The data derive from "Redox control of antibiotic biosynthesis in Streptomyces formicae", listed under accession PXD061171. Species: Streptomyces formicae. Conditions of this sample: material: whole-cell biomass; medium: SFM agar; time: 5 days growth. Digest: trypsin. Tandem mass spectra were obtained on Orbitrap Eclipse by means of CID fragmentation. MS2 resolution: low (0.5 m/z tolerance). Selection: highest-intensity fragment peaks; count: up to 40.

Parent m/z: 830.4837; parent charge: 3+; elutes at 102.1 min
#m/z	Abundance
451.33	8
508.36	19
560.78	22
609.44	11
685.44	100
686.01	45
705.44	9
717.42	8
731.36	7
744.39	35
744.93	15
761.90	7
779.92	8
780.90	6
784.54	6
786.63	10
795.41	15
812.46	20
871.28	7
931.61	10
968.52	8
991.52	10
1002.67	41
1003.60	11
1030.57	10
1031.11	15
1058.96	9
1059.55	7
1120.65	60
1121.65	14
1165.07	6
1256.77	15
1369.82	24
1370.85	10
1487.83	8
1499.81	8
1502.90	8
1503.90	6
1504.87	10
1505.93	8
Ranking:
1. (tmtpro)-PVLGLFAPGNVPVEWTGK(tmtpro)	0.90
PTMs: a TMTpro tag on the N-terminus and a TMTpro tag on K18
Chemical formula: C106[13C]14H187N23[15N]4O29
Calculated monoisotopic mass: 2488.4339 Da
Precursor mass error: -1.9 ppm
Explained intensity: 63%
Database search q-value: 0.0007
Protein match: Alkaline phosphatase (KY5_4199c, A0A291QCJ4)
Position in protein: 261-278
Species: Streptomyces formicae
Precursor neutral mass: 2488.429 Da
Stretches of unproven order: P1-L5, P8-V11, P12-E14
Peak annotations:
- y1, 451.33
- y2, 508.36
- y7^2, 560.78
- y3, 609.44
- b11^2, 685.44
- y11^2, 744.39
- y12^2, 779.92
- b5, 784.54
- y4, 795.41
- b6, 931.61
- b16^2, 991.52
- b7, 1002.67
- b7 isotope, 1003.60
- y7, 1120.65
- y7 isotope, 1121.65
- b11, 1369.82
- b11 isotope, 1370.85
- y11, 1487.83